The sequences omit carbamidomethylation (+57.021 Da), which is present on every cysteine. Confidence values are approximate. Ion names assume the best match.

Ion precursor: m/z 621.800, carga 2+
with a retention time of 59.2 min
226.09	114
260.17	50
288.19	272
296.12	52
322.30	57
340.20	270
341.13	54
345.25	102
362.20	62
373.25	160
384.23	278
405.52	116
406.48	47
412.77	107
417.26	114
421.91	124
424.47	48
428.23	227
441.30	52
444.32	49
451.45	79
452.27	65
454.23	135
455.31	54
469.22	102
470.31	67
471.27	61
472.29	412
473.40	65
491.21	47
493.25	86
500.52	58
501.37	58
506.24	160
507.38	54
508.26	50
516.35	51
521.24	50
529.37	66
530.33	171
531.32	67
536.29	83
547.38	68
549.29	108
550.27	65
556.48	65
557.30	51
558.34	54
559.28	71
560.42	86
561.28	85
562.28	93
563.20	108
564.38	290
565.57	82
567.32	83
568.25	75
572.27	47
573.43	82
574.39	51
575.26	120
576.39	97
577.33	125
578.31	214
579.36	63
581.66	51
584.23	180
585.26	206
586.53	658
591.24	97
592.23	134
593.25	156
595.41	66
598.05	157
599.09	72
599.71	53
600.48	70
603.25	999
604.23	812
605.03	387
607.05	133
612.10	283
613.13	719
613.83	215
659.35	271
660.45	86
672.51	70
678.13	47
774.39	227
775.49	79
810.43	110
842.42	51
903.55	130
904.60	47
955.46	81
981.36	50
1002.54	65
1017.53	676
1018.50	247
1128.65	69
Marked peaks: 613.13 is p-H2O^2+ | 1017.53 is y8 | 288.19 is y2 | 659.35 is y5 | 340.20 is b3 | 1018.50 is y8 iso1 | 774.39 is y6 | 584.23 is b5 | 530.33 is y4 | 903.55 is y7 | 417.26 is y3 | 226.09 is b2 | 469.22 is b4 | 660.45 is y5 iso1 | 573.43 is y9^2+ | 955.46 is b8 | 775.49 is y6 iso1 | 531.32 is y4 iso1 | 441.30 is a4 | 904.60 is y7 iso1
Suggested sequence: PQNEDELELR (confidence 99%)
Formula: C51H83N15O21 | Calculated mass: 1241.5888 Da | Intensity explained: 28% | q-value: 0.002 | Protein match: Vinexin (SORBS3, O60504) | Organism: Homo sapiens | Residues the ladder does not order: L9-R10

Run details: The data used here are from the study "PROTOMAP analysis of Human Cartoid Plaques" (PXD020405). Origin (species): Homo sapiens. Sample details: material: carotid atherosclerotic plaque tissue; clinical group: carotid atherosclerosis; method: SDS-PAGE in-gel tryptic digest, label-free LC-MS/MS; fraction: gel band 13. The proteins had been digested by trypsin. Ion dissociation was performed by CID. Fragment tolerance: 0.5 m/z.